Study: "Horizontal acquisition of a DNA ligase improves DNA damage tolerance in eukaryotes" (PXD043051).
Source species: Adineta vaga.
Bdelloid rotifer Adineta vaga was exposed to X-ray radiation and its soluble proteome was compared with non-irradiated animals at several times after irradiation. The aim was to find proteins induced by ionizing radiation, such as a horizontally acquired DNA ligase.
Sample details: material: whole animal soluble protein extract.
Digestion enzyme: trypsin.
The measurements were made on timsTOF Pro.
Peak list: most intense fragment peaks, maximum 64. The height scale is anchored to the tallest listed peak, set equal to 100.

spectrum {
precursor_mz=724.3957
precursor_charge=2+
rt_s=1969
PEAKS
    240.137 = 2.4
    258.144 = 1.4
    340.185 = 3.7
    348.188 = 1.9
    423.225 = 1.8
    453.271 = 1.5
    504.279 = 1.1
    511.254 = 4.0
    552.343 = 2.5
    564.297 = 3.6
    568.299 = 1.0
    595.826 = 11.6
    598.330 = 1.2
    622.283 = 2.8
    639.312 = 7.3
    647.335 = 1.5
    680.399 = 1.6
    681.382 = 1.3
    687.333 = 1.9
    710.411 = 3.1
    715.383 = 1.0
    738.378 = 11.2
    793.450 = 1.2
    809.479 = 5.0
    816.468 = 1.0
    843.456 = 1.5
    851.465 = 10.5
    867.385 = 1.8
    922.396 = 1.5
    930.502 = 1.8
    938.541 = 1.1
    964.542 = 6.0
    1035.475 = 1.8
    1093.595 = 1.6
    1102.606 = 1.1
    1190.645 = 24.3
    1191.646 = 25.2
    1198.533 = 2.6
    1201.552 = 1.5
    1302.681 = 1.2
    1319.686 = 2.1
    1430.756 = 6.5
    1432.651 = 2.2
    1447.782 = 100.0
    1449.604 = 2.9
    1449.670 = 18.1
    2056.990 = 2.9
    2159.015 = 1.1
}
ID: KEPEILVQYSNK 99%
Cleavages seen: 9 of 11
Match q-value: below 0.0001
Precursor neutral mass: 1446.777 Da
Order taken from the database: S10-K12
Matched peaks: 240.137 b2-18 | 258.144 b2 | 340.185 int. PEI | 348.188 y3 | 453.271 int. PEIL | 511.254 y4 | 552.343 int. PEILV | 595.826 y10(2+) | 622.283 y5-17 | 639.312 y5 | 680.399 int. PEILVQ | 710.411 b6 | 715.383 precursor-18(2+) | 738.378 y6 | 809.479 b7 | 851.465 y7 | 964.542 y8 | 1093.595 y9 | 1190.645 y10 | 1191.646 y10 M+1 | 1319.686 y11 | 1447.782 precursor